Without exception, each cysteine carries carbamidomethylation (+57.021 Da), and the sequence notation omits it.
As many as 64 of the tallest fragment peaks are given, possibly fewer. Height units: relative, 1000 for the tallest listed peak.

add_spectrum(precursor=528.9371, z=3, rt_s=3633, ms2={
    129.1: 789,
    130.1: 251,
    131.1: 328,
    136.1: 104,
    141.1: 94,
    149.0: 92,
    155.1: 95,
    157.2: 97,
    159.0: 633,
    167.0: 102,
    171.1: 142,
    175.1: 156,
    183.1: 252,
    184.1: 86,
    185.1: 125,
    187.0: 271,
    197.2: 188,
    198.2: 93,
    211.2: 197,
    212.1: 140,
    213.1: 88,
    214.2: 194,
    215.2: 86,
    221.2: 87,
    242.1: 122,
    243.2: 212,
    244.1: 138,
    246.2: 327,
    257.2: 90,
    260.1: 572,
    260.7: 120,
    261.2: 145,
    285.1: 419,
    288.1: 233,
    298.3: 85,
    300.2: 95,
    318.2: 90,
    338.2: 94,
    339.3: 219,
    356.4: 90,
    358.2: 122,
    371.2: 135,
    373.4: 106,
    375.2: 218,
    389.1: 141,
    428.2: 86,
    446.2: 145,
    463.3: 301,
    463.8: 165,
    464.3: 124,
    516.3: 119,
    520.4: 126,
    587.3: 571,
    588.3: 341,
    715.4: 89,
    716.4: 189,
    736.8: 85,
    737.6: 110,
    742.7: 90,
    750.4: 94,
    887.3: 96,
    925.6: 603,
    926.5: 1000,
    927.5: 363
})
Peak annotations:
y1 +R	175.1
y2 +A	246.2
y3 +E	375.2
y5 +PD	587.3
y6 +K	715.4
y8 +PL	925.6
y8²⁺	463.3
y13²⁺	742.7
b2 +TG	159.0
b3 +E	288.1
y1-H2O	157.2
b2-H2O	141.1
a2	131.1
a3	260.1
y3-NH3 or y6²⁺	358.2
Interpretation: TGEMQIPLKPDEAR
Chance of being right: 99%
PTMs: none
Molecular formula: C67H113N19O23S
Calculated monoisotopic mass: 1583.7977 Da
Intensity explained: 34%
Cleavages seen: 9 of 13
Protein match: Myosin motor domain-containing protein (AB1Y20_021352, A0AB34JKD2)
Residues: 396-409

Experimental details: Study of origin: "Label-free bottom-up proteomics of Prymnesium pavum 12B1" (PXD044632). The sample is from Prymnesium parvum. Sample details: strain: 12B1; material: lyophilized cell pellet; extract: tryptic peptides (urea/SDS lysate). Protein digestion was performed with trypsin. The measurements used Orbitrap Fusion as the mass spectrometer and HCD for fragmentation. MS2 resolution: low (0.5 m/z tolerance).